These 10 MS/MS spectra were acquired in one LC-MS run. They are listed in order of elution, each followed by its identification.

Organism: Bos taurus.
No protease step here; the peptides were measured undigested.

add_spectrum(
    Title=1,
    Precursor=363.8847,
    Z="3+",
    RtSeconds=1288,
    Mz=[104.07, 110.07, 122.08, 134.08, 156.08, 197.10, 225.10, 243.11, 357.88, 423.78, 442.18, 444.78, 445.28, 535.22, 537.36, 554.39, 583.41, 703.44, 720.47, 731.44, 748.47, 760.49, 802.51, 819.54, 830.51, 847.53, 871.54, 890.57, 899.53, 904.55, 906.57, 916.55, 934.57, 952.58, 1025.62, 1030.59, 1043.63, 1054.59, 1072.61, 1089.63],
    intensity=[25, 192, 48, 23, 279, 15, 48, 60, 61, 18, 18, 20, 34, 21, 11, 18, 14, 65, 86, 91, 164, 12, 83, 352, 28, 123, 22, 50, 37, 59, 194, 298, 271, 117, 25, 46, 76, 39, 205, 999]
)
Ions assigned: {"110.07": "immonium H", "156.08": "y1", "225.10": "y2-H2O", "243.11": "y2", "357.88": "precursor-H2O 3+", "537.36": "b4-NH3", "554.39": "b4", "720.47": "a6", "731.44": "b6-NH3", "748.47": "b6", "819.54": "a7", "830.51": "b7-NH3", "847.53": "b7", "906.57": "a8", "916.55": "b8-H2O", "934.57": "b8", "1089.63": "precursor"}
Hits:
  RKLRGHVSH, probability 0.90
Modified residues: none | Theoretical neutral mass: 1088.6315 Da | Mass error: +0.7 ppm | Bonds covered: 4 of 8 | Observed mass: 1088.632 Da | Order not shown by the fragments: R1-R4, G5-H6

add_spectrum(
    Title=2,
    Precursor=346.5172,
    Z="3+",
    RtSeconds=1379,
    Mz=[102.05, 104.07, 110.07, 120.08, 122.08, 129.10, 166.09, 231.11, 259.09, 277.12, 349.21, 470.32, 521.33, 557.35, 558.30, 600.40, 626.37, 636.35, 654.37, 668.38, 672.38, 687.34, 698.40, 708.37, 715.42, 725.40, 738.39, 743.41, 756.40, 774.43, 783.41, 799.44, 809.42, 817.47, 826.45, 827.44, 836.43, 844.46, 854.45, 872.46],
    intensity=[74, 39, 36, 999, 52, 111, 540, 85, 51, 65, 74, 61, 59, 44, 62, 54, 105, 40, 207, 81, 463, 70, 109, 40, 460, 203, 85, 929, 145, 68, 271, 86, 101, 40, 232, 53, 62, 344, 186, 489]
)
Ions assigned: {"102.05": "immonium E", "120.08": "immonium F", "166.09": "y1", "277.12": "y2-H2O", "470.32": "b4", "557.35": "b5", "654.37": "b6-H2O", "672.38": "b6", "715.42": "a7", "725.40": "b7-H2O", "743.41": "b7", "844.46": "a8", "854.45": "b8-H2O", "872.46": "b8"}
Hits:
  GKRKSDAEF, probability 0.95
Modified residues: none | Theoretical neutral mass: 1036.5302 Da | Mass error: -0.4 ppm | Bonds covered: 5 of 8 | Source protein: Ubiquitin carboxyl-terminal hydrolase 1 (USP1, Q29RP1) | Observed mass: 1036.530 Da | Order not shown by the fragments: G1-K4

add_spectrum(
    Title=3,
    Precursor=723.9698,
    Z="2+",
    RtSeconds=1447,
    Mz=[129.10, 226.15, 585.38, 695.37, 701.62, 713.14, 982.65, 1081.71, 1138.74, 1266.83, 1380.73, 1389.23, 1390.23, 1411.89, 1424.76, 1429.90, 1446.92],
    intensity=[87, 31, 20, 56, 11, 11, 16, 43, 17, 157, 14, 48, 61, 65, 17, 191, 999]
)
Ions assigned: {"585.38": "b5", "982.65": "b9", "1081.71": "b10", "1138.74": "b11", "1266.83": "b12", "1446.92": "precursor"}
Hits:
  AKRTKKVGIVGKY-[Amidated], probability 0.90
Modified residues: amidation on the C-terminus | Theoretical neutral mass: 1445.9195 Da | Mass error: +3.9 ppm | Bonds covered: 5 of 12 | Observed mass: 1445.925 Da | Order not shown by the fragments: A1-K5, K6-I9

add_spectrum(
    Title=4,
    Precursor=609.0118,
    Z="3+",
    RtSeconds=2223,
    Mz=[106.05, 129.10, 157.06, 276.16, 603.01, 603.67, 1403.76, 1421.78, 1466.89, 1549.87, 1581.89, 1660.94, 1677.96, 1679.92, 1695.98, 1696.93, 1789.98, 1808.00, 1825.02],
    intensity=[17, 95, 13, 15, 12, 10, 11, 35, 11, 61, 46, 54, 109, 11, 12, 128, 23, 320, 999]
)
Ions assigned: {"276.16": "y2", "603.01": "precursor-H2O 3+", "1403.76": "b11-H2O", "1421.78": "b11", "1549.87": "b12", "1581.89": "y12", "1660.94": "b13-NH3", "1677.96": "b13", "1696.93": "y13", "1825.02": "precursor"}
Hits:
  KDDIFRIYIKEKKE, probability 0.90
Modified residues: none | Theoretical neutral mass: 1824.0145 Da | Mass error: -0.5 ppm | Bonds covered: 5 of 13 | Source protein: Sequestosome 1 (SQSTM1, A0A3Q1LVE4) | Observed mass: 1824.014 Da | Order not shown by the fragments: D3-E11

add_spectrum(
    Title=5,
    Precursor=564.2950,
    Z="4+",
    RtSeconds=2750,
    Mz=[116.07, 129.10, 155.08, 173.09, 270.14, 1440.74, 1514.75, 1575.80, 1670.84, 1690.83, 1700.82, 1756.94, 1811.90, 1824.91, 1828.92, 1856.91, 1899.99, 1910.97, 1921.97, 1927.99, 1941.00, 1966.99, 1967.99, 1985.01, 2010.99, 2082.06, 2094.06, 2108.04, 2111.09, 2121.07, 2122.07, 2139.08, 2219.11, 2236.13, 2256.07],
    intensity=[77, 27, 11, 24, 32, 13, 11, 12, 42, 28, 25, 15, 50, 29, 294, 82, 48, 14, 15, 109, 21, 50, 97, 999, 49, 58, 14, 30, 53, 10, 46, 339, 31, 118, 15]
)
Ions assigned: {"116.07": "y1", "155.08": "y2-H2O", "173.09": "y2", "270.14": "y3", "1811.90": "b14-NH3", "1828.92": "b14", "1899.99": "a15", "1910.97": "b15-NH3", "1921.97": "y17-H2O", "1927.99": "b15", "1966.99": "b16-H2O", "1967.99": "b16-NH3", "1985.01": "b16", "2082.06": "b17", "2108.04": "y18-H2O", "2111.09": "a18", "2121.07": "b18-H2O", "2122.07": "b18-NH3", "2139.08": "b18"}
Hits:
  KWTEYRVWVRAHTDVGPGP, probability 0.90
Modified residues: none | Theoretical neutral mass: 2253.1443 Da | Mass error: +2.9 ppm | Bonds covered: 5 of 18 | Source protein: Receptor-type tyrosine-protein phosphatase F (PTPRF, A7MBJ4) | Observed mass: 2253.151 Da | Order not shown by the fragments: K1-D14

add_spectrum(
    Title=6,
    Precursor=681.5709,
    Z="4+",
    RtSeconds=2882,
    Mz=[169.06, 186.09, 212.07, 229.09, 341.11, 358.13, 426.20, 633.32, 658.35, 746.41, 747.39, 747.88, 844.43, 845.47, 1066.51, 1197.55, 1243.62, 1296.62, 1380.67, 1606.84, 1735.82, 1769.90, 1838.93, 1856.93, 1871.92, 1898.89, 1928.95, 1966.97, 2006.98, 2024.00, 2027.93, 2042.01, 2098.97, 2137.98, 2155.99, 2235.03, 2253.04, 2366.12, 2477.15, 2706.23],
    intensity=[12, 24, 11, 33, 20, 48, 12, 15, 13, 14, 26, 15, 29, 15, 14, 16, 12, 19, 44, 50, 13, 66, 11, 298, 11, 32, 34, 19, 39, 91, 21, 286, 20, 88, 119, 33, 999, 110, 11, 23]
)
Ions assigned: {"212.07": "b2-NH3", "229.09": "b2", "341.11": "b3-NH3", "358.13": "b3", "658.35": "y5", "844.43": "y6", "1735.82": "y13", "1898.89": "y14", "2027.93": "y15", "2098.97": "y16", "2137.98": "y17-H2O", "2155.99": "y17", "2235.03": "y18-H2O", "2253.04": "y18", "2366.12": "y19", "2477.15": "y20-H2O"}
Hits:
  NNELPGAEYQYKEDEVWEERKP, probability 0.90
Modified residues: none | Theoretical neutral mass: 2722.2511 Da | Mass error: +1.2 ppm | Bonds covered: 10 of 21 | Source protein: Bone morphogenetic protein 3 (BMP3, P22444) | Observed mass: 2722.254 Da | Order not shown by the fragments: Q10-V16, E18-P22

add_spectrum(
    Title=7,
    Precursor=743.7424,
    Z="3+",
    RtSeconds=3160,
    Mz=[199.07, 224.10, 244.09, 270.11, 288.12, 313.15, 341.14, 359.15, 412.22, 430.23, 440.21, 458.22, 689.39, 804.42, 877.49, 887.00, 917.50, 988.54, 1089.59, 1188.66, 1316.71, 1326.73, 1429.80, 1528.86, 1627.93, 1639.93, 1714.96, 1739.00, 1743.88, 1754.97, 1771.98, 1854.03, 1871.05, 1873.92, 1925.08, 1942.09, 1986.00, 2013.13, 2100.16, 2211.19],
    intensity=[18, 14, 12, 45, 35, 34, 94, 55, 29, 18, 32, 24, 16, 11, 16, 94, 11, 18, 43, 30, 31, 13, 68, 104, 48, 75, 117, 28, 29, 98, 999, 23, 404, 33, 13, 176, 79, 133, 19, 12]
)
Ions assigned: {"199.07": "b2-H2O", "270.11": "b3-H2O", "288.12": "b3", "341.14": "b4-H2O", "359.15": "b4", "430.23": "a5", "440.21": "b5-H2O", "458.22": "b5", "689.39": "y6", "804.42": "y7", "877.49": "y17-H2O 2+", "917.50": "y8", "988.54": "y9", "1089.59": "y10", "1188.66": "y11", "1316.71": "y12", "1429.80": "y13", "1528.86": "y14", "1627.93": "y15", "1714.96": "y16", "1754.97": "y17-NH3", "1771.98": "y17", "1854.03": "y18-NH3", "1871.05": "y18", "1925.08": "y19-NH3", "1942.09": "y19", "2013.13": "y20", "2100.16": "y21"}
Hits:
  ESAAVGSVVLQVTALDKDKGKN, probability 0.99
Modified residues: none | Theoretical neutral mass: 2228.2012 Da | Mass error: +1.9 ppm | Bonds covered: 16 of 21 | Source protein: FAT atypical cadherin 1 (FAT1, A0A3Q1M5W5) | Observed mass: 2228.205 Da | Order not shown by the fragments: K17-N22

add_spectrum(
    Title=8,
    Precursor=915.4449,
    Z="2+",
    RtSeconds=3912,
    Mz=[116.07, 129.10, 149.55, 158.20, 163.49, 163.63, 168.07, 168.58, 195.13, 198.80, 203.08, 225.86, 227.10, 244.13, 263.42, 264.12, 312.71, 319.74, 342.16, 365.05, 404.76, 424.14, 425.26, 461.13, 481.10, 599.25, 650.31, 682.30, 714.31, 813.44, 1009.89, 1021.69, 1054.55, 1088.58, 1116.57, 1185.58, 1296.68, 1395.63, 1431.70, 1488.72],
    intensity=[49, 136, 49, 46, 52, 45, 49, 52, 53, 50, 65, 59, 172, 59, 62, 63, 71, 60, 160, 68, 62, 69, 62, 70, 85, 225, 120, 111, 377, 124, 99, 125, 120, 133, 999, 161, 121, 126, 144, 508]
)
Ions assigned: {"116.07": "y1", "203.08": "b2", "227.10": "y2-H2O", "342.16": "y3", "599.25": "y6-H2O", "650.31": "y7-CH4SO", "714.31": "y7", "1054.55": "y10", "1088.58": "a10", "1116.57": "b10", "1185.58": "y11", "1431.70": "b13", "1488.72": "b14"}
Hits:
  MATPMLMRALPM[Oxidation]AGPEP, probability 0.90
Modified residues: oxidation on M12 | Theoretical neutral mass: 1828.8708 Da | Mass error: +2.4 ppm | Bonds covered: 7 of 16 | Observed mass: 1828.875 Da | Order not shown by the fragments: M1-A2, T3-L6, R8-L10, P11-A13, P15-E16

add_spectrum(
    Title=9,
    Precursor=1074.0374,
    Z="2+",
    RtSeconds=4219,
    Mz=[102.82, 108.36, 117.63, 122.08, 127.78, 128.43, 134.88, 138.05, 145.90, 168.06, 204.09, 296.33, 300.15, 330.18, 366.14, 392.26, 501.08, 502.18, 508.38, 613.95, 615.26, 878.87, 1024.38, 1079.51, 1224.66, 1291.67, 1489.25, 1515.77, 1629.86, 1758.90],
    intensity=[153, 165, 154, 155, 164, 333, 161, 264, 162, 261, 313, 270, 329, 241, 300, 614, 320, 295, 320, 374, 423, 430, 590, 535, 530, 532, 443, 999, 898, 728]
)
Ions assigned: {"300.15": "b3", "502.18": "y5-NH3", "615.26": "b6", "1079.51": "y9", "1224.66": "b11", "1291.67": "y11", "1515.77": "b13"}
Hits:
  AIDADELQLVRYQIEAGNE, probability 0.90
Modified residues: none | Theoretical neutral mass: 2146.0542 Da | Mass error: +2.8 ppm | Bonds covered: 6 of 18 | Source protein: FAT atypical cadherin 1 (FAT1, A0A3Q1M5W5) | Observed mass: 2146.060 Da | Order not shown by the fragments: A1-D3, A4-E6, L7-Q8, L9-V10, Y12-Q13, I14-E19

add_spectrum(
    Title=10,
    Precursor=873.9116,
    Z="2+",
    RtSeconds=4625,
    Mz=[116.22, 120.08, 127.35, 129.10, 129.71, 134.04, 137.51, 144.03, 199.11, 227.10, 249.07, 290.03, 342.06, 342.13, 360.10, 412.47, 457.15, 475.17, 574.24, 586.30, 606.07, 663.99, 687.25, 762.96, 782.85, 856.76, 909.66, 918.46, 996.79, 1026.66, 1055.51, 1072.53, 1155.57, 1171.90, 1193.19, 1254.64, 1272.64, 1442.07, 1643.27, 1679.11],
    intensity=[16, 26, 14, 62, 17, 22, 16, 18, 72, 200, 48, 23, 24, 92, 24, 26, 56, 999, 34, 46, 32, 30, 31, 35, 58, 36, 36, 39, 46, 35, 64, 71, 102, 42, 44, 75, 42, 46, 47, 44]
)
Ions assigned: {"134.04": "y1", "199.11": "internal-PE-CO", "227.10": "internal-PE", "249.07": "y2", "342.13": "internal-PED", "360.10": "y3-H2O", "457.15": "y4-H2O", "475.17": "y4", "574.24": "y5", "586.30": "b5", "1055.51": "b9-NH3", "1072.53": "b9", "1155.57": "b10-H2O", "1254.64": "b11-H2O", "1272.64": "b11"}
Hits:
  LELTELQNMTVPEDD, probability 0.90
Modified residues: none | Theoretical neutral mass: 1745.8029 Da | Mass error: +3.3 ppm | Bonds covered: 6 of 14 | Source protein: Solute carrier family 38 member 1 (SLC38A1, F1MTX9) | Observed mass: 1745.809 Da | Order not shown by the fragments: L1-E5, L6-M9, P12-E13